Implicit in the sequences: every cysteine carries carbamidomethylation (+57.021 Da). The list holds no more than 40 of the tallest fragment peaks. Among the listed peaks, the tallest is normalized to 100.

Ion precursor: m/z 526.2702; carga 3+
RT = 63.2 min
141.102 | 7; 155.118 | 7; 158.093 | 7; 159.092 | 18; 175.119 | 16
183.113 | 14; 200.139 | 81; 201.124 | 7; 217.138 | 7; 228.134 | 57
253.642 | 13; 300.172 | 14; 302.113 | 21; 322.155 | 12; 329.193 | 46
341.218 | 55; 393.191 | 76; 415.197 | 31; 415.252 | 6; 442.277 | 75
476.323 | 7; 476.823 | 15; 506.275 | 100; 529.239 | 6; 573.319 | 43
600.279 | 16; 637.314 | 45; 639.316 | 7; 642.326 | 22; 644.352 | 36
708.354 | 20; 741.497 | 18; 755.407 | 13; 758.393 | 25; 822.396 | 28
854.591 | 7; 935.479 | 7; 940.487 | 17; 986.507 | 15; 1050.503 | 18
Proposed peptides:
1. NLIWDINAMLAM[Oxidation]R (0.99)
PTMs: oxidation on M12
Theoretical neutral mass: 1575.7902 Da
Precursor error: -0.9 ppm
Backbone bonds with an ion: 11 of 12
Protein: Mediator of RNA polymerase II transcription subunit 30 (MED30, Q96HR3)
Protein positions: 165-177
Residues whose order the peaks leave open: N1-L2
Peak labels: y(1) (175.119), y(2) (322.155), y(3) (393.191), y(4) (506.275), y(4)++ (253.642), y(5) (637.314), y(6) (708.354), y(7) (822.396), y(8) (935.479), y(9) (1050.503), b(2) (228.134), b(3) (341.218), b(5) (642.326), b(6) (755.407), b(8) (940.487), y(1)-NH3 (158.093), y(3)-CH4SO (329.193), y(4)-CH4SO (442.277), y(5)-CH4SO (573.319), y(6)-CH4SO (644.352), y(7)-CH4SO (758.393), y(9)-CH4SO (986.507), a(2) (200.139), internal IW (300.172), internal WD (302.113), internal IWD (415.197), internal WDIN (529.239), imm. W (159.092)

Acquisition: Taxon: Homo sapiens. enzyme=trypsin. For these spectra the fragmentation method was HCD.